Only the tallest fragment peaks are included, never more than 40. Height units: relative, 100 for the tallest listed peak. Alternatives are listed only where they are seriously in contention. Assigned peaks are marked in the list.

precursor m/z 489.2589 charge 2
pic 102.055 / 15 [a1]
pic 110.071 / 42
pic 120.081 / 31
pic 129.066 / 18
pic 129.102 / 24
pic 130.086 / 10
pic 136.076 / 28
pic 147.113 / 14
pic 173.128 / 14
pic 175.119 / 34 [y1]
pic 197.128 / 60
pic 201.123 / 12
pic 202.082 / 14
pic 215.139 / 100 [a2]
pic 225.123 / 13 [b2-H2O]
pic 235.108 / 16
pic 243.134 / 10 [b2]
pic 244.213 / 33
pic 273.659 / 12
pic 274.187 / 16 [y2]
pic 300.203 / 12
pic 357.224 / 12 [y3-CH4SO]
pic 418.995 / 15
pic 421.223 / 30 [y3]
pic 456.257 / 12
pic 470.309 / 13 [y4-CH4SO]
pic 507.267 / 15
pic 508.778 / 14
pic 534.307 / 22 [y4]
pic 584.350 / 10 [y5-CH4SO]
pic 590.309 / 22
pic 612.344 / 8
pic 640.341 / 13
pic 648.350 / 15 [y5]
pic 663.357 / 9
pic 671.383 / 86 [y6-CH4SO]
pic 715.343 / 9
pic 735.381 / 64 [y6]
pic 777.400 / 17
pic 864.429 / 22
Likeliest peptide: EISNIM[+15.9949]VR, probability 0.99
Precursor error: +2.1 ppm | Bond coverage: 6 of 7 | Organism: Entamoeba histolytica | Residues the ladder does not order: E1-I2

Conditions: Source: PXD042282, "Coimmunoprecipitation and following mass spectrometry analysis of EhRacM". The sample was prepared from Entamoeba histolytica HM-1:IMSS. Conditions of this sample: strain: HM-1:IMSS; material: trophozoites; genotype: empty vector (pEhEx-HA mock); treatment: DSP crosslinking; medium: BIS medium; extract: anti-HA co-immunoprecipitation eluate. enzyme=trypsin. Measurements were performed with Orbitrap Fusion Lumos as the instrument.